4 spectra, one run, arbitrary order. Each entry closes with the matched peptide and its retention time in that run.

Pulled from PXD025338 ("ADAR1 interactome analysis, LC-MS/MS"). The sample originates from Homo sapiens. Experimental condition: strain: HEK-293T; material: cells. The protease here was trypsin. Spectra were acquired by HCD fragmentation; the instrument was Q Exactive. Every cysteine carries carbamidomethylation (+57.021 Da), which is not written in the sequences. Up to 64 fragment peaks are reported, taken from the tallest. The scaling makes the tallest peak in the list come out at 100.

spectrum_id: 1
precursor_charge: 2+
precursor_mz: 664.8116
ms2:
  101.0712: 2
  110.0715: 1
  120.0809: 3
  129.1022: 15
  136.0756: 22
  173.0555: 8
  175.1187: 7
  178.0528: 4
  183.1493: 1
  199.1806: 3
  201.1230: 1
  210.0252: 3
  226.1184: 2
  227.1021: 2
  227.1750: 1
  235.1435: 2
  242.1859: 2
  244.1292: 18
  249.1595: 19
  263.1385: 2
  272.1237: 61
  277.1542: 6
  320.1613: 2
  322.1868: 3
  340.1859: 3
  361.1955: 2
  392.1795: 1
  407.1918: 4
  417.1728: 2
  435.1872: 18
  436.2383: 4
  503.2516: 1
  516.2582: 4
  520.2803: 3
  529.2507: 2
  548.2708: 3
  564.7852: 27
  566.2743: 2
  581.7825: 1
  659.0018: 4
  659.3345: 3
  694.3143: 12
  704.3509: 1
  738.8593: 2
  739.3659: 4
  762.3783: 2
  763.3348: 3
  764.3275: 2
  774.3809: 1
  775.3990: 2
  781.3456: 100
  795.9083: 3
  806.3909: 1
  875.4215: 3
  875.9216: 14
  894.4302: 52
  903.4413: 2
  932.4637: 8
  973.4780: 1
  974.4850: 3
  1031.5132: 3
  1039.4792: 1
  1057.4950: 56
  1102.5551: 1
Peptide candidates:
* N[Deamidated]GVYISEENFR: confident, 98%
Fragment assignments: [(781.3456, "y(6)"), (272.1237, "b(3)"), (1057.4950, "y(8)"), (894.4302, "y(7)"), (136.0756, "Imm-Y"), (249.1595, "internal YI-CO"), (435.1872, "b(4)"), (244.1292, "a(3)"), (694.3143, "y(5)"), (173.0555, "b(2)"), (175.1187, "y(1)"), (277.1542, "internal YI"), (407.1918, "a(4)"), (322.1868, "y(2)"), (120.0809, "Imm-F"), (763.3348, "y(6)-H2O"), (548.2708, "b(5)"), (263.1385, "internal VY"), (235.1435, "internal VY-CO"), (764.3275, "y(6)-NH3"), (529.2507, "y(8)^2"), (320.1613, "internal GVY"), (417.1728, "b(4)-H2O"), (201.1230, "internal IS"), (1039.4792, "y(8)-H2O")]
tR = 48.8 min

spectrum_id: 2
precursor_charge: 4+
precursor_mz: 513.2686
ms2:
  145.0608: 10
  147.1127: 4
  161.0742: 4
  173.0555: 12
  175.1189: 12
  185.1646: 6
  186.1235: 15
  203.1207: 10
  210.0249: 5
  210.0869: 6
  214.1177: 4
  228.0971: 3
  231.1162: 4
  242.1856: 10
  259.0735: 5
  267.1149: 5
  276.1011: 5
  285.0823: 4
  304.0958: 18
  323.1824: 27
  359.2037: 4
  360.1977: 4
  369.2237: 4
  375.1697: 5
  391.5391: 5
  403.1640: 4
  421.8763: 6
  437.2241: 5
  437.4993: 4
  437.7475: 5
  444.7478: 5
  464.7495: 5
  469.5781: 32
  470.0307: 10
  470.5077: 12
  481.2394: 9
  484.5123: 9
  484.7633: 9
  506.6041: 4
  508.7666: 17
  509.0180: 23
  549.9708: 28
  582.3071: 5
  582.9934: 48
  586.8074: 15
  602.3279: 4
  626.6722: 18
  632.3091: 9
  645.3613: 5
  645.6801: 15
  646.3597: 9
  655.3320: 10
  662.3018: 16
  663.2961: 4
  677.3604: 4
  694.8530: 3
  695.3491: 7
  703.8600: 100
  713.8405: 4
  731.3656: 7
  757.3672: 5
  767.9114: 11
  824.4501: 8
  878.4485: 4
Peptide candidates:
* N[Deamidated]GMVLKPHFHKDWQRR: confident, 98%
Fragment assignments: [(703.8600, "y(10)^2"), (582.9934, "y(13)^3"), (469.5781, "y(10)^3"), (549.9708, "y(12)^3"), (323.1824, "y(4)^2"), (509.0180, "prec-NH3^4"), (304.0958, "b(3)"), (626.6722, "y(14)^3"), (508.7666, "prec-H2O^4"), (586.8074, "y(8)^2"), (645.6801, "y(15)^3"), (173.0555, "b(2)"), (175.1189, "y(1)"), (767.9114, "y(11)^2"), (203.1207, "internal MV-CO"), (145.0608, "a(2)"), (242.1856, "internal LK"), (655.3320, "y(9)^2"), (484.7633, "y(15)^4 M+1"), (484.5123, "y(15)^4"), (824.4501, "y(12)^2"), (695.3491, "y(10)-NH3^2"), (645.3613, "y(4)"), (276.1011, "a(3)"), (391.5391, "y(8)^3"), (437.2241, "y(9)^3"), (437.7475, "y(13)^4 M+1"), (375.1697, "a(4)"), (444.7478, "y(6)^2"), (231.1162, "internal MV"), (437.4993, "y(13)^4"), (403.1640, "b(4)"), (878.4485, "b(8)")]
tR = 35.3 min

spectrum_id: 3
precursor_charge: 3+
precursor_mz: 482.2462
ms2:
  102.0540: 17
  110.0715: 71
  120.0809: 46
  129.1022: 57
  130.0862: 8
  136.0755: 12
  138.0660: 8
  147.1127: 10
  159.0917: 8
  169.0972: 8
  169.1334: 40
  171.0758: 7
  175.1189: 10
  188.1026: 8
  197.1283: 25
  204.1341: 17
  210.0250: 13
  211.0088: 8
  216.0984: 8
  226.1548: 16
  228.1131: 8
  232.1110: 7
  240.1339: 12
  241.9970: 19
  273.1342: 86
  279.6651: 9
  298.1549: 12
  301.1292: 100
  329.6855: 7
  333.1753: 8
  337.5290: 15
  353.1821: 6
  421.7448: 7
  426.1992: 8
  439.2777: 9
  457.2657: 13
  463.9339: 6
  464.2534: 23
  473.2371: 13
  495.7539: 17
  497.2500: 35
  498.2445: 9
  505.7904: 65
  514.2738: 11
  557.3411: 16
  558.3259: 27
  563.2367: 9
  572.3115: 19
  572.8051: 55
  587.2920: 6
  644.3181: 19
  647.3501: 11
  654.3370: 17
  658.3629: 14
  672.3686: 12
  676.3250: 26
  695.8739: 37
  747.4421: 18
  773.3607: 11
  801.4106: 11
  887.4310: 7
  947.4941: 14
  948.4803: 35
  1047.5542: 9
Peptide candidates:
* HYPVFENPKQ[Deamidated]GK: confident, 98%
Fragment assignments: [(301.1292, "b(2)"), (273.1342, "a(2)"), (110.0715, "Imm-H"), (129.1022, "y(1)-H2O"), (572.8051, "y(10)^2"), (120.0809, "Imm-F"), (169.1334, "internal PV-CO"), (948.4803, "y(8)"), (497.2500, "b(4)"), (558.3259, "y(5)"), (197.1283, "internal PV"), (644.3181, "b(5)"), (654.3370, "y(11)^2"), (102.0540, "Imm-E"), (204.1341, "y(2)"), (226.1548, "internal PK"), (473.2371, "internal PVFE"), (672.3686, "y(6)"), (136.0755, "Imm-Y"), (773.3607, "b(6)"), (801.4106, "y(7)"), (147.1127, "y(1)"), (1047.5542, "y(9)"), (279.6651, "y(5)^2"), (130.0862, "y(1)-NH3"), (333.1753, "y(3)")]
tR = 31.8 min

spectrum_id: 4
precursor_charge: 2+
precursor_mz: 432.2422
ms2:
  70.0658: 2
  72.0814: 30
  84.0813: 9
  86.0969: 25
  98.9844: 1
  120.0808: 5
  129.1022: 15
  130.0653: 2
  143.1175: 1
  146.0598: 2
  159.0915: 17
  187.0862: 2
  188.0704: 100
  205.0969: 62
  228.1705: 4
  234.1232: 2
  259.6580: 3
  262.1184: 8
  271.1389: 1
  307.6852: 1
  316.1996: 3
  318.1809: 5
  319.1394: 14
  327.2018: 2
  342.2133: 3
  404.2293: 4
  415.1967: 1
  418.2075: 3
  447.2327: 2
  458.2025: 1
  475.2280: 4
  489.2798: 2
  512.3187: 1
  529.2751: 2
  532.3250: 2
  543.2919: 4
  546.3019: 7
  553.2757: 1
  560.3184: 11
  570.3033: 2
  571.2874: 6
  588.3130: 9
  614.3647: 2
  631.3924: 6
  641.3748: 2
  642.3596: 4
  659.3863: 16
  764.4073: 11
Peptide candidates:
* VKNFGIW: confident, 99%
Fragment assignments: [(205.0969, "y(1)"), (72.0814, "Imm-V"), (86.0969, "Imm-L/I"), (159.0915, "Imm-W"), (659.3863, "b(6)"), (319.1394, "internal NFG"), (764.4073, "y(6)"), (84.0813, "Imm-K-NH3"), (262.1184, "internal NF"), (546.3019, "b(5)"), (631.3924, "a(6)"), (120.0808, "Imm-F"), (318.1809, "y(2)"), (228.1705, "b(2)"), (642.3596, "b(6)-NH3"), (342.2133, "b(3)"), (187.0862, "y(1)-H2O"), (641.3748, "b(6)-H2O"), (447.2327, "internal KNFG"), (529.2751, "b(5)-NH3"), (234.1232, "internal NF-CO"), (489.2798, "b(4)")]
tR = 56.9 min